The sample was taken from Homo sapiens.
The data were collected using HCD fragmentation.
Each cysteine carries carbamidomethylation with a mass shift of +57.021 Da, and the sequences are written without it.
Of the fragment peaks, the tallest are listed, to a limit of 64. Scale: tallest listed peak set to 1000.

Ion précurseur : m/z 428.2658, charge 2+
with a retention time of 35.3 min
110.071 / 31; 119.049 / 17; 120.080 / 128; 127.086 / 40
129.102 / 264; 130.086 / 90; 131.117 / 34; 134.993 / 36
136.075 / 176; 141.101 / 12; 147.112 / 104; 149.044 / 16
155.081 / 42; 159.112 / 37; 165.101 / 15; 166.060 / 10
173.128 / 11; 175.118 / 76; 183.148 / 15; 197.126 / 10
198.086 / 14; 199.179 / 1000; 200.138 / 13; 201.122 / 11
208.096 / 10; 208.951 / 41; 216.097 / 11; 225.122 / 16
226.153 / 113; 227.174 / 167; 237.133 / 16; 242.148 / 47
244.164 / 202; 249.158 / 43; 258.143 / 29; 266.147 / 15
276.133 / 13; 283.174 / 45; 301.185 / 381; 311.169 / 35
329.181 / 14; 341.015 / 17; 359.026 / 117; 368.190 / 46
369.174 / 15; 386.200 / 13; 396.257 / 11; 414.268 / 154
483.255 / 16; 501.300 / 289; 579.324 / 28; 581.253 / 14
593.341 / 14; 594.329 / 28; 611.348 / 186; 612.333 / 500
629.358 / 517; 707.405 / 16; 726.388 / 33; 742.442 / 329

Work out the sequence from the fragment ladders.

The precursor m/z of 428.2658 at charge 2+ translates to a neutral mass of 854.517 Da.

Stepping through the y ions from the C-terminus, beginning from water plus a proton (19.018):
y1 147.112: +128.094 = K
y2 244.164: +97.052 = P
y3 301.185: +57.021 = G
y4 414.268: +113.083 = L/I
y5 501.300: +87.032 = S
y6 629.358: +128.058 = Q
y7 742.442: +113.084 = L/I
Intact peptide (MH+) less the final y ion: 113.08 = L/I

We match the spectrum to ILQSLGPK, calculated mass 854.523 Da. The steps do not tell L from I, so the letters chosen there are not shown by the ladders.

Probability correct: 99%
Peak assignments:
199.179  a(2)
629.358  y(6)
612.333  y(6)-NH3
301.185  y(3)
742.442  y(7)
501.300  y(5)
129.102  y(1)-H2O
244.164  y(2)
611.348  y(6)-H2O
227.174  b(2)
414.268  y(4)
226.153  y(2)-H2O
147.112  y(1)
130.086  y(1)-NH3
242.148  y(5)-H2O²⁺
283.174  y(3)-H2O
155.081  int. GP
127.086  int. GP-CO
311.169  int. LQS-H2O
258.143  int. SLG
198.086  int. QS-H2O
329.181  int. LQS
386.200  int. QSLG
201.122  int. SL
216.097  int. QS
173.128  int. SL-CO
396.257  y(4)-H2O